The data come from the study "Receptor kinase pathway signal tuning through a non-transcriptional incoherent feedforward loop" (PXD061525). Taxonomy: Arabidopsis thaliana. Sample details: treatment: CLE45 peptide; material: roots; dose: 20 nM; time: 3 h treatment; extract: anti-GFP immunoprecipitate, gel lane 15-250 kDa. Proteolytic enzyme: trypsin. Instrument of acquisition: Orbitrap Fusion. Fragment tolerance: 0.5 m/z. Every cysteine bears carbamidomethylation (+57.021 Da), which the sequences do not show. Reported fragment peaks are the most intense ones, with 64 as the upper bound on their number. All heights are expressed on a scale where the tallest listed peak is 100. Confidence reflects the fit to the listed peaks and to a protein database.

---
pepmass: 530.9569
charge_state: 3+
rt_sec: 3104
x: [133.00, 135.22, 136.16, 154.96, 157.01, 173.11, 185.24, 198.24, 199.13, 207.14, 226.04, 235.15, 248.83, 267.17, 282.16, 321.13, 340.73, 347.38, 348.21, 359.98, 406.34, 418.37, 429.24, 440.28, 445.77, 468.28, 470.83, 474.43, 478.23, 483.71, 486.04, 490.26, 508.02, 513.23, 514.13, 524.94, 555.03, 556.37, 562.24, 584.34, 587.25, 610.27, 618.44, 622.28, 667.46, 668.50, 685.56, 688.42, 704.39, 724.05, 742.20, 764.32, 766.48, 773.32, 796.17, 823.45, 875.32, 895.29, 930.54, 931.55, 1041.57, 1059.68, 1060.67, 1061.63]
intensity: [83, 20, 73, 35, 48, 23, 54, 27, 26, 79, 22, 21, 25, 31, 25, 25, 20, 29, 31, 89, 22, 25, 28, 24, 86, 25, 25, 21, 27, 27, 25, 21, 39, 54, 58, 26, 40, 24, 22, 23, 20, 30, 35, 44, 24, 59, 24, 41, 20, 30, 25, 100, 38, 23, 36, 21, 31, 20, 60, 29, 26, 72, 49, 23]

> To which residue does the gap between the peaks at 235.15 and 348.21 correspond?
The spacing comes out at 113.06. That corresponds to leucine or isoleucine (L/I), residue mass 113.08.

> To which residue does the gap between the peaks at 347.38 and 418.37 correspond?
Measured gap 70.99 versus residue mass 71.04: a match to alanine (A).

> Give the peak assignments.
347.38 (y_3 +TVK), 418.37 (y_4 +A), 668.50 (y_6 +LH), 930.54 (y_8 +DF), 1059.68 (y_9 +E), 622.28 (y_11^2 +AI), 235.15 (b_2 +AY), 348.21 (b_3 +L), 207.14 (a_2), 587.25 (b_10^2 or y_10^2), 136.16 (immonium Y), 931.55 (y_8 iso1), 1060.67 (y_9 iso1)

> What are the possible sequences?
AYLAIEDFLHATVK (near certain, 99%)

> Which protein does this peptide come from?
Protein kinase superfamily protein (AN1_LOCUS10583, A0A654F213), residues 109 to 122; it is shared, with other genes numbering 3.

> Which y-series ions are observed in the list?
y3, y4, y6, y8, y9 and y11.

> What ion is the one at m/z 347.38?
m/z 347.38 is y_3: the last 3 residues (TVK), charge 1+.